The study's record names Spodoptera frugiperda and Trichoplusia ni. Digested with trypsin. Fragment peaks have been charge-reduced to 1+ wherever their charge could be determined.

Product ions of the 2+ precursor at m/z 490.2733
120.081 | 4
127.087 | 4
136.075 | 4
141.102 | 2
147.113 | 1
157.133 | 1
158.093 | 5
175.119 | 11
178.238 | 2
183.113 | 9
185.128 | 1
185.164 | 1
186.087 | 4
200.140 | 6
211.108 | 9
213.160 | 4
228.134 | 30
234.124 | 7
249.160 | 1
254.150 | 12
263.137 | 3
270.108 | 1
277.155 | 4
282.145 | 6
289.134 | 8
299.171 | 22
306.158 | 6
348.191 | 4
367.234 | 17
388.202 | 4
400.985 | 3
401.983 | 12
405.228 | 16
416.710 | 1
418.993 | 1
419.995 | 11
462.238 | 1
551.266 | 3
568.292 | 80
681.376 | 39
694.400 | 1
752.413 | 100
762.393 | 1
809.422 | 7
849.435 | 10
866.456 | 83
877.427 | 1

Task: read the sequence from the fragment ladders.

The 2+ precursor at m/z 490.2733 corresponds to a neutral mass of 978.532 Da.

y series, C-terminal residue first, counted from water plus a proton (19.018):
y1 175.119: +156.101 = R
y2 306.158: +131.039 = M
y3 405.228: +99.070 = V
y4 568.292: +163.064 = Y
y5 681.376: +113.084 = L/I
y6 752.413: +71.037 = A
y7 866.456: +114.043 = N
From the last y ion up to MH+: 113.08 = L/I

From a start of one proton (1.007), the b ions read from the N-terminal end:
b2 228.134: +227.127 = possibly A + R, or L/I + N, or Q + V
b3 299.171: +71.037 = A

The peptide in the match is INALYVMR, at 978.532 Da by calculation. The mass differences alone cannot distinguish L from I.

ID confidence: 99%
Labelled peaks: y1 175.119 | y2 306.158 | y3 405.228 | y4 568.292 | y5 681.376 | y6 752.413 | y7 866.456 | b2 228.134 | b3 299.171 | y1-17 158.093 | y2-17 289.134 | y3-17 388.202 | y4-17 551.266 | y7-17 849.435 | b2-17 211.108 | b3-17 282.145 | a2 200.140 | internal AL-28 157.133 | internal AL 185.128 | internal NA 186.087 | internal LY-28 249.160 | internal YV 263.137 | internal LY 277.155 | internal ALY 348.191 | internal NALY 462.238 | imm Y 136.075